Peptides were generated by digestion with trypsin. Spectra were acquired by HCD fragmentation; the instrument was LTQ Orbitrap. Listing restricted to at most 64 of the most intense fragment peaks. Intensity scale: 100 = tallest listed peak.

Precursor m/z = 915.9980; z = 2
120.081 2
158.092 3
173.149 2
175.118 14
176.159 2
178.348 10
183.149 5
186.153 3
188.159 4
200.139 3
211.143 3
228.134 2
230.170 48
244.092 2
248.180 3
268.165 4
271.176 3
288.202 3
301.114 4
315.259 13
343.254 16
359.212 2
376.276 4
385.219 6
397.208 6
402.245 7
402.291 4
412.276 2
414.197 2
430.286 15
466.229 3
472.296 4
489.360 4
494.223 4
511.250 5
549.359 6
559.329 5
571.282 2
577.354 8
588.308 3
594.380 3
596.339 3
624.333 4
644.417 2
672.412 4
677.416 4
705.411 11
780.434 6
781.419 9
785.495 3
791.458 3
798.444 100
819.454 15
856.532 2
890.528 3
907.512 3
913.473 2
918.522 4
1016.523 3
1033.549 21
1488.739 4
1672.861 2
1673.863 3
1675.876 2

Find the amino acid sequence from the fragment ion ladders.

Precursor neutral mass is 1829.981 Da (m/z 915.9980, charge state 2+).

y ladder, read from the C-terminal end, beginning with water plus a proton (19.018):
y1 175.118: +156.100 = R
y2 288.202: +113.084 = L/I
y3 402.245: +114.043 = N
y? 588.308: +186.063 = perhaps W, or A + D, or E + G (order unknown)
y? 798.444: +210.136 = perhaps L/I + P (order unknown)
y? 913.473: +115.029 = D
y? 1488.739: +575.266 = unidentified residues
From the last y ion up to MH+: 342.25 = L/I with the terminal +229.16

Reading the b ions from the N-terminus, with a proton (1.007) as the start:
b1 343.254: +342.247 = L/I with the terminal +229.16
b2 430.286: +87.032 = S
b3 577.354: +147.068 = F
b4 705.411: +128.057 = Q
b5 819.454: +114.043 = N
b6 918.522: +99.068 = V
b7 1033.549: +115.027 = D

Together the steps give (+229.16)-LSFQNVD[gap 210.136][gap 186.063]NLR, with each open stretch written as its mass. L stands for leucine or isoleucine, which have the same mass.

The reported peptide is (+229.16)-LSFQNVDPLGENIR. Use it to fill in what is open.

210.136 Da is PL, whose residues add up to 210.137.
186.063 Da is GE, whose residues add up to 186.064.
Peptide mass: 1829.984 Da (calculated).

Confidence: 99%
Peaks accounted for: imm(F) 120.081 | y1-NH3+ 158.092 | y1+ 175.118 | internal PL-CO 183.149 | internal NI-CO 200.139 | internal PL 211.143 | internal NI 228.134 | cleaved tag 230.170 | internal EN 244.092 | internal PLG 268.165 | y2-NH3+ 271.176 | y2+ 288.202 | internal GEN 301.114 | a1+ 315.259 | b1+ 343.254 | y3-NH3+ 385.219 | internal PLGE 397.208 | y3+ 402.245 | a2+ 402.291 | b2-H2O+ 412.276 | internal LGEN 414.197 | b2+ 430.286 | internal PLGEN 511.250 | a3+ 549.359 | y5-NH3+ 571.282 | b3+ 577.354 | y5+ 588.308 | internal PLGENI 624.333 | a4+ 677.416 | b4+ 705.411 | y7-H2O+ 780.434 | y7-NH3+ 781.419 | a5+ 791.458 | y7+ 798.444 | b5+ 819.454 | a6+ 890.528 | y8+ 913.473 | b6+ 918.522 | b7-NH3+ 1016.523 | b7+ 1033.549 | y13+ 1488.739